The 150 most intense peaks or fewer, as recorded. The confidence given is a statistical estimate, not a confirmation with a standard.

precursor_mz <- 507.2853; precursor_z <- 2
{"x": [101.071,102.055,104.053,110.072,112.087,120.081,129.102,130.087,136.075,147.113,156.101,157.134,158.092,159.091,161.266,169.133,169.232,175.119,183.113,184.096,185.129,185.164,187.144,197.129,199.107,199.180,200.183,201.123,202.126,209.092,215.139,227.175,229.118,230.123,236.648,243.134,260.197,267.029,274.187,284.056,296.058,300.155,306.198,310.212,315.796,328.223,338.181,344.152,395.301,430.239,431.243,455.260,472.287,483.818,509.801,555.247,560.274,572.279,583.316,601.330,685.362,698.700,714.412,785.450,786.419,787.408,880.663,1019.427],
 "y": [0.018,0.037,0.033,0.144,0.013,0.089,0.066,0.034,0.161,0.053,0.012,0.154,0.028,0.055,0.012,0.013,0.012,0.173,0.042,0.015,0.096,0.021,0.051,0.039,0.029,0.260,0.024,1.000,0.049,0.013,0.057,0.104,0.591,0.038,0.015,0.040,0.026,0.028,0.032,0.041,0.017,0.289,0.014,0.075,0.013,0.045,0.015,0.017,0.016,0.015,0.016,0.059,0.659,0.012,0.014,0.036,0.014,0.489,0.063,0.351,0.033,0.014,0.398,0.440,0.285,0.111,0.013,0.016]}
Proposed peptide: DLAIEPTVR
Probability: 99%
Modifications: none
Formula: C44H76N12O15
Theoretical neutral mass: 1012.5553 Da
Matched intensity: 64%
Bond coverage: 6 of 8
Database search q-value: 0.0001
Source protein: Titin isoform X1 (ttn.2, A0AC58GHF7)
Residues: 21923-21931
Organism: Danio rerio
Order not shown by the fragments: D1-L2, P6-T7
Interpreted peaks: 102.06 -> Imm-E, 112.09 -> Imm-R-17, 157.13 -> internal LA-28, 158.09 -> y1-17, 175.12 -> y1, 185.13 -> internal LA, 199.11 -> internal PT, 201.12 -> a2, 202.13 -> a2+i, 215.14 -> internal IE-28, 229.12 -> b2, 230.12 -> b2+i, 236.65 -> y4^2, 243.13 -> internal IE, 274.19 -> y2, 300.16 -> b3, 455.26 -> y4-17, 472.29 -> y4, 583.32 -> y5-18, 601.33 -> y5, 714.41 -> y6, 785.45 -> y7

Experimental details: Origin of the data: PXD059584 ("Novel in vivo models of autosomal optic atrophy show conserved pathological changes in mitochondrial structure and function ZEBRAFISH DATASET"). Organism of origin: Danio rerio. 25 larval heads lysed in LYSE buffer with beads and sonication; iST kit (PreOmics) digestion; C18 nano-LC (Ultimate 3000 RSLCnano) on Q Exactive, HCD; MaxQuant label-free quantification. Conditions of this sample: material: larval heads. Cleaved with trypsin. Measurements were performed with Q Exactive as the instrument. Where isotope peaks gave a fragment's charge, it was converted to its singly charged m/z.